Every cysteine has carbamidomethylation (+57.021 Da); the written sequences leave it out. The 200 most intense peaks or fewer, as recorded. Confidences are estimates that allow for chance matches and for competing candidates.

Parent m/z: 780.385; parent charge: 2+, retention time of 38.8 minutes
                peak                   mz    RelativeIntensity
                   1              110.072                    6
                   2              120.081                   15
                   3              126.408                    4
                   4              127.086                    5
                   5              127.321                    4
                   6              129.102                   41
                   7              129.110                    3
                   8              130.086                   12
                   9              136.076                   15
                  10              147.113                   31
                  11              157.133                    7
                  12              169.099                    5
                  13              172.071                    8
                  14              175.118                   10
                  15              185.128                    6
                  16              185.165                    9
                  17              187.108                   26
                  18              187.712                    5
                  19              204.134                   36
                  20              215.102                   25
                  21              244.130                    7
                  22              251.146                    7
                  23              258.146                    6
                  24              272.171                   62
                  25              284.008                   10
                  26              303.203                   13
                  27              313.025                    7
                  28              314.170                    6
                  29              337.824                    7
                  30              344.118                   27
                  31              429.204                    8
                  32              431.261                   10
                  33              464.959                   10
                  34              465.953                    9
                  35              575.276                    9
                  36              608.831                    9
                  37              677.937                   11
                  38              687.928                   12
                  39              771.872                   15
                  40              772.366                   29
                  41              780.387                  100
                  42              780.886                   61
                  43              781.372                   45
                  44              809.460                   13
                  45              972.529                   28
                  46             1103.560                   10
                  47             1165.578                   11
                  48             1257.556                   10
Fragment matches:
* 110.072 = H immonium
* 129.102 = y1-H2O
* 130.086 = y1-NH3
* 136.076 = Y immonium
* 147.113 = y1
* 172.071 = b2
* 187.108 = y2-NH3
* 204.134 = y2
* 303.203 = y3
* 344.118 = b4
* 431.261 = y4
* 608.831 = y10 2+
* 771.872 = precursor-NH3 2+
* 780.387 = precursor 2+
* 780.886 = precursor 2+ isotope
* 809.460 = y7
* 972.529 = y8
* 1103.560 = y9
* 1257.556 = b11
Ranking:
1) NGGDLMYHIQQVGK (99%)
Theoretical neutral mass: 1558.7562 Da
Share of listed intensity explained: 57%
Backbone bonds with an ion: 9 of 13
Protein match: Protein kinase C alpha type (PRKCA, P17252)
Residues: 421-434

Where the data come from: The sample was obtained from Homo sapiens. Fragmentation: HCD.